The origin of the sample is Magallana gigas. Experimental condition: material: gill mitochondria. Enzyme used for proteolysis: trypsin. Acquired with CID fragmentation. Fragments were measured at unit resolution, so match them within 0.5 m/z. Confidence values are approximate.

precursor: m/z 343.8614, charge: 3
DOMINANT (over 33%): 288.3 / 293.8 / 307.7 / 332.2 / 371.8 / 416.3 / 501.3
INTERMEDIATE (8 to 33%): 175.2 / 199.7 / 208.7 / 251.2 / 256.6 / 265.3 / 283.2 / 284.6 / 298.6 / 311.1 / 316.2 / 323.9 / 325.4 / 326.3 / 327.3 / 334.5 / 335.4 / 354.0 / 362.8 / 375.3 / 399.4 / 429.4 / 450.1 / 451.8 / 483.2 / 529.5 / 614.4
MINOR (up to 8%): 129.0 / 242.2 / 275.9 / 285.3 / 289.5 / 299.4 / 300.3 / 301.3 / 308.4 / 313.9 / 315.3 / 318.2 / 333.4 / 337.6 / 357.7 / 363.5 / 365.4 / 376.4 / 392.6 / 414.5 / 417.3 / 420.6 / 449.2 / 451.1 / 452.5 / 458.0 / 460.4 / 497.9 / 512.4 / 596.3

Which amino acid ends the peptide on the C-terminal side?
Arginine, i.e. R.

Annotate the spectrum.
| m/z | ion |
|---|---|
| 175.2 | y1 +R |
| 288.3 | y2 +I |
| 416.3 | y3 +Q |
| 208.7 | y3++ |
| 529.5 | y4 +L |
| 265.3 | y4++ |
| 365.4 | y6++ +AE |
| 429.4 | y7++ +K |
| 458.0 | y8++ +G |
| 501.3 | b5 |
| 251.2 | b5++ |
| 614.4 | b6 +L |
| 307.7 | b6++ |
| 371.8 | b7++ +Q |
| 283.2 | b3-H2O |
| 362.8 | b7-H2O++ |
| 417.3 | y3 isotope |

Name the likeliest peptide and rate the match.
DGKAELQIR [0.99]

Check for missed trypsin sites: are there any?
Uncut after K3; total 1.

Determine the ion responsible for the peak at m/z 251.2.
m/z 251.2: b5++, the first 5 residues (DGKAE), charge 2+.